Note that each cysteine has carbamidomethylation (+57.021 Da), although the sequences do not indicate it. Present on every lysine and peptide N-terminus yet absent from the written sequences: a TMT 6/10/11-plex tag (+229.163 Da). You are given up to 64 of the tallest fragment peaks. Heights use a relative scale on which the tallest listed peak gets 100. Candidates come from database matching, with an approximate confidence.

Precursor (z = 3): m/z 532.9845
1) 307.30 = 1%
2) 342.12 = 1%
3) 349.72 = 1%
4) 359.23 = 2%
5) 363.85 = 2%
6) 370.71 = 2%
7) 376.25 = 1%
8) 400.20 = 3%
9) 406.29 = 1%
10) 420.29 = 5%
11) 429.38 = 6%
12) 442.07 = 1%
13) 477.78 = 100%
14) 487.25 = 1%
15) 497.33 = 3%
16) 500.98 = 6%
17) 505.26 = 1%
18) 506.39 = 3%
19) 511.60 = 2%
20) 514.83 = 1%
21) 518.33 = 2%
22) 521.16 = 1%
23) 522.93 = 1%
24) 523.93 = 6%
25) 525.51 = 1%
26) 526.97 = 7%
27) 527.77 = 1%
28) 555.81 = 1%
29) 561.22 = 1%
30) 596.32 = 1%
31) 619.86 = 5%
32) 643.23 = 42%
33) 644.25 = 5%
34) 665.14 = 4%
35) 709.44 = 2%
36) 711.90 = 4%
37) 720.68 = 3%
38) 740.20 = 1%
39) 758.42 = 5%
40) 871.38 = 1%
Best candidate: RQVLLN[Deamidated]GVQPSR
How sure: 0.99
Modified residues: deamidation on N6 | Elemental formula: C66[13C]4H122N21[15N]O20 | Mass error: +0.4 ppm | Share of listed intensity explained: 72% | Bond coverage: 6 of 11 | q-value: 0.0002 | Protein: Complement C3 (C3, Q2UVX4) | Location: 303-314 | Taxon: Bos taurus | Precursor neutral mass: 1595.932 Da | Residues whose order the peaks leave open: R1-L4, V8-Q9, P10-S11
Interpreted peaks: 477.78 = b6²⁺, 643.23 = y6, 420.29 = b5²⁺, 758.42 = y7, 619.86 = b9²⁺, 644.25 = y6 M+1, 711.90 = b11²⁺, 506.39 = b7²⁺, 363.85 = b4²⁺

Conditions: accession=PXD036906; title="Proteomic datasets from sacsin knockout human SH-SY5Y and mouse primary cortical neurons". Material from Mus musculus was analysed. Proteolysis: trypsin. Fragmentation method: CID. MS2 resolution: low (0.5 m/z tolerance).